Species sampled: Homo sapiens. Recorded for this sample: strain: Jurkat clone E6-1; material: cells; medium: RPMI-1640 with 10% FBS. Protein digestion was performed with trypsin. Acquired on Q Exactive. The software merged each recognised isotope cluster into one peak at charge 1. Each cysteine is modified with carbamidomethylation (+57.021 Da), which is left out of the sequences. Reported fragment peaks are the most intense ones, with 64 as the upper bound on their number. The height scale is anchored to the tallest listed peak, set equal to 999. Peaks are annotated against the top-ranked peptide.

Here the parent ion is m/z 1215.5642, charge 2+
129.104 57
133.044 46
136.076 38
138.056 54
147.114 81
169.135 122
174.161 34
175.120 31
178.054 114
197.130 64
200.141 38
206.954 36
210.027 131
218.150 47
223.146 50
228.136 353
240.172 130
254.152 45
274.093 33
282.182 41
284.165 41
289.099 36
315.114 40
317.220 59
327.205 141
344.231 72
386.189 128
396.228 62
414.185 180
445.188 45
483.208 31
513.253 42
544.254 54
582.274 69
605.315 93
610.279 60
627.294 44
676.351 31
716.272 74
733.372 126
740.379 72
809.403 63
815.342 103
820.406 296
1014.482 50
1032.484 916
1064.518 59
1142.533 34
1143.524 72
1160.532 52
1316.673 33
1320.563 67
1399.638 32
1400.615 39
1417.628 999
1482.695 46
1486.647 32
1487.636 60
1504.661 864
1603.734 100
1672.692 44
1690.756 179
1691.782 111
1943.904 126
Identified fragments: 1417.628 y_13, 1032.484 y_10, 1504.661 y_14, 228.136 b_2, 820.406 y_8, 414.185 int VCGP, 1690.756 y_16, 327.205 b_3, 733.372 y_7, 1943.904 y_19, 169.135 int PV-CO, 1603.734 y_15, 605.315 y_5, 147.114 y_1, 1143.524 y_11-NH3, 740.379 b_7, 1320.563 y_12, 197.130 int PV, 809.403 b_8-H2O, 1487.636 y_14-NH3, 317.220 y_3, 129.104 y_1-H2O, 544.254 b_5, 1160.532 y_11, 1014.482 y_10-H2O, 218.150 y_2, 133.044 Imm-C(cam), 254.152 int GPV, 284.165 int PVS, 315.114 int CGP, 1400.615 y_13-NH3, 200.141 a_2, 289.099 int CQ, 1142.533 y_11-H2O, 1486.647 y_14-H2O, 676.351 y_6, 483.208 int PCQP
Best hit: INVCGPVSVSPCQPDSGACQVAK (99%)
Modifications: only the fixed ones; Chemical formula: C99H164N30O35S3; Calculated mass: 2429.1138 Da; Precursor error: +0.0 ppm; Bond coverage: 18 of 22; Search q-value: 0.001; Protein match: Cation-independent mannose-6-phosphate receptor (IGF2R, P11717); Position in protein: 661-683; Species: Homo sapiens; Residues whose order the peaks leave open: I1-N2, P6-V7, P14-D15, C19-Q20